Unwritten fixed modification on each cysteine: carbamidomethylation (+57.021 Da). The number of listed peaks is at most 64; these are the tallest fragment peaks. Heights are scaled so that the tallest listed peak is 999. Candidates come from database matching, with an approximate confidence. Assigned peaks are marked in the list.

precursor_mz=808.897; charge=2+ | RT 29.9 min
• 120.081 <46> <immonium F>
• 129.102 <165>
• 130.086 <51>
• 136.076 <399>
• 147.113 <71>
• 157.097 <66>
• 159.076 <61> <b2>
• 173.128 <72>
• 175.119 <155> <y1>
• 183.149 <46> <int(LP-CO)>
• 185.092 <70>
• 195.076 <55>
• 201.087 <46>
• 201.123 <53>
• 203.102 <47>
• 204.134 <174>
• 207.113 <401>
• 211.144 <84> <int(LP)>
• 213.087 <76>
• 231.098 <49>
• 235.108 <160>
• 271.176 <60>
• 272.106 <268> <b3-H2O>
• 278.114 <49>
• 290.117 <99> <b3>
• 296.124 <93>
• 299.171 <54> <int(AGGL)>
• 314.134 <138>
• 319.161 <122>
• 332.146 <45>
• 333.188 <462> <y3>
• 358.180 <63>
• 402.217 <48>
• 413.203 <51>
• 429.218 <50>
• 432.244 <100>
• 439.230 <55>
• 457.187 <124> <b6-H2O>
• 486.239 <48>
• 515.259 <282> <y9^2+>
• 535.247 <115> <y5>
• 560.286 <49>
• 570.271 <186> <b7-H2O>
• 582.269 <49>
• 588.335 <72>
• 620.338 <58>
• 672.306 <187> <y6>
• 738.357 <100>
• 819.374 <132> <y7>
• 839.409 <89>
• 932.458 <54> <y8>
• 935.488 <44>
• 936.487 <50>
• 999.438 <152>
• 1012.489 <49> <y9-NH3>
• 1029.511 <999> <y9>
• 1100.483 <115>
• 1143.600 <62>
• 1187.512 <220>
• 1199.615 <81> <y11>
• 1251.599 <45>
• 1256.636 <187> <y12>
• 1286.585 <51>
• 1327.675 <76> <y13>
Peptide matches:
1) GTMAGGLPLFHSDGTR [99%]
Formula: C69H109N21O22S | Taxon: Aliivibrio salmonicida | Precursor neutral mass: 1615.779 Da | Stretches of unproven order: G1-T2, G6-L7, S12-D13, G14-T15
Another precursor seems to contribute: ETTVSTCTGVEMFR, charge 2, m/z 809.37; its peaks: b2 231.098, b3 332.146, y4 582.269, y6 738.357, y7 839.409, y8 999.438, y9 1100.483, y10 1187.512, y11 1286.585

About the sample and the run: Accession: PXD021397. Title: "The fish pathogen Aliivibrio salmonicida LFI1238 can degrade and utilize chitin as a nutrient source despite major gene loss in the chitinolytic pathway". The biological source of the sample is Aliivibrio salmonicida LFI1238. Sample conditions: strain: LFI1238; medium: minimal medium with 1% beta-chitin as sole carbon source; time: mid-exponential phase. The protease here was trypsin. Instrument: Q Exactive, HCD.